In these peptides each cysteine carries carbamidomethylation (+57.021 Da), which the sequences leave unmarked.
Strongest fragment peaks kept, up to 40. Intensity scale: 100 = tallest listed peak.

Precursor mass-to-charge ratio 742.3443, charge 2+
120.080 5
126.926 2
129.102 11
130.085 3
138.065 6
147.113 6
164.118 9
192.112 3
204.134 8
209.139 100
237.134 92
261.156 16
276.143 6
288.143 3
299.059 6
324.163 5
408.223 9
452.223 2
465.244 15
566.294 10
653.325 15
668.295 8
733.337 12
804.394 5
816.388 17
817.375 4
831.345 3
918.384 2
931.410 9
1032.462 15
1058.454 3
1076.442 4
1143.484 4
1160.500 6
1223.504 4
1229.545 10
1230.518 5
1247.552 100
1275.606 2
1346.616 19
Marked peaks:
  147.113 y1+
  204.134 y2+
  261.156 y3+
  408.223 y4+
  465.244 y5+
  566.294 y6+
  653.325 y7+
  816.388 y8+
  931.410 y9+
  1032.462 y10+
  1247.552 y12+
  1346.616 y13+
  237.134 b2+
  324.163 b3+
  452.223 b4+
  668.295 b6+
  918.384 b8+
  129.102 y1-H2O+
  130.085 y1-NH3+
  1143.484 y11-NH3+
  1229.545 y12-H2O+
  1230.518 y12-NH3+
  1058.454 b10-H2O+
  209.139 a2+
  733.337 parent-H2O++
  120.080 imm. F
Interpretation: HVSQTDYSTGFGGK (99%)
Formula: C64H94N18O23
Monoisotopic mass: 1482.6739 Da
Explained intensity: 89%
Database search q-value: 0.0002
Observed mass: 1482.674 Da
Residues the ladder does not order: none

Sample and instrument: The sample material stems from Stylophora pistillata. Recorded for this sample: material: whole body tissue; treatment: seawater pCO2 ~940 ppm; time: 62 days; medium: seawater at 28 C; method: Q Exactive HF, label-free. The proteins underwent trypsin digestion. Precursors were fragmented using HCD.